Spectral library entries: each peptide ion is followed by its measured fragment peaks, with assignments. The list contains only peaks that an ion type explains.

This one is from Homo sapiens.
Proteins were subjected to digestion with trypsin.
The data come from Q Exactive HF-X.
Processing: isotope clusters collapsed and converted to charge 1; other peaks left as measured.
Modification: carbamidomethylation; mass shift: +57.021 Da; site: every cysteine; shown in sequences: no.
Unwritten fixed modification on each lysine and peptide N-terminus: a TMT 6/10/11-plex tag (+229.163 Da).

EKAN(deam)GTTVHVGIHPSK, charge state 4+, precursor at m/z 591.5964
110.071 | 1000 <immonium H>
230.171 | 942 <tag ion>
376.276 | 139 <y1>
463.309 | 146 <y2>
560.362 | 795 <y3>
679.410 | 75 <y4-H2O>
697.421 | 85 <y4>
902.536 | 169 <b4>
1143.645 | 107 <b7-H2O>
1161.654 | 352 <b7>
1232.728 | 99 <a8>
1242.716 | 94 <b8-H2O>
1260.723 | 615 <b8>
1369.787 | 77 <a9>
1397.780 | 434 <b9>
1553.873 | 384 <b11>
Confidence: 95%